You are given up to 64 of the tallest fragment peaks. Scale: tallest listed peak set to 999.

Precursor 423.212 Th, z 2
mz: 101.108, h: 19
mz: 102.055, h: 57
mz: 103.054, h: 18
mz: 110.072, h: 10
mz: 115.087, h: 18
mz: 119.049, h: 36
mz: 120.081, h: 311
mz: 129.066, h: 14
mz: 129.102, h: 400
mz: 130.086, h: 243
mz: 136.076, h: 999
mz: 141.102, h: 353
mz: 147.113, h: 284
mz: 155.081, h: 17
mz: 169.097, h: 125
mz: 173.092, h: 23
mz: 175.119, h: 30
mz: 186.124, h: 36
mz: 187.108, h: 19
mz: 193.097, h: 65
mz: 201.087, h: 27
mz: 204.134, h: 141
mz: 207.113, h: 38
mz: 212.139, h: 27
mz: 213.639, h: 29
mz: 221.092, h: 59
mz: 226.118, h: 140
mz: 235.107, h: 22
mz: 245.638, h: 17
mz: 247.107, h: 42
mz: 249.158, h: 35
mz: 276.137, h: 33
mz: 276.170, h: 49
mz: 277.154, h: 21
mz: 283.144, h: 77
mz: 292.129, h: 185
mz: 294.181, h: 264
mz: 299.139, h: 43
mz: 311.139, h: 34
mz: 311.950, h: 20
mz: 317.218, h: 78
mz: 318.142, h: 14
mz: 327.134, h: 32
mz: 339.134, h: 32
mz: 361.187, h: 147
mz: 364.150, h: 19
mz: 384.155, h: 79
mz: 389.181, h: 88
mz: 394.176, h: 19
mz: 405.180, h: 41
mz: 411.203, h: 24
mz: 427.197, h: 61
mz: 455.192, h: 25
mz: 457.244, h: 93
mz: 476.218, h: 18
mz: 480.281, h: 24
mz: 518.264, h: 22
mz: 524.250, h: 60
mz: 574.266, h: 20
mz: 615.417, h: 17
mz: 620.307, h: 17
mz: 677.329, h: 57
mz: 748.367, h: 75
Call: PAGYYFK
Confidence in the match: firm
Modified residues: none | Theoretical neutral mass: 844.4119 Da | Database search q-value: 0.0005 | From protein: Beta-glucuronidase (Gusb, P06760) | Residues whose order the peaks leave open: none
What each peak is: 147.113 y1; 294.181 y2; 457.244 y3; 620.307 y4; 677.329 y5; 748.367 y6; 169.097 b2; 226.118 b3; 389.181 b4; 129.102 y1-H2O; 130.086 y1-NH3; 276.170 y2-H2O; 277.154 y2-NH3; 141.102 a2; 361.187 a4; 129.066 int(AG); 193.097 int(GY-CO); 221.092 int(GY); 283.144 int(YF-CO); 292.129 int(AGY); 299.139 int(YY-CO); 311.139 int(YF); 327.134 int(YY); 384.155 int(GYY); 455.192 int(AGYY); 101.108 imm K; 120.081 imm F; 136.076 imm Y

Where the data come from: Material from Rattus norvegicus was analysed. Sample details: method: nanoLC-MS/MS, data-dependent acquisition, label-free. The digestion used trypsin.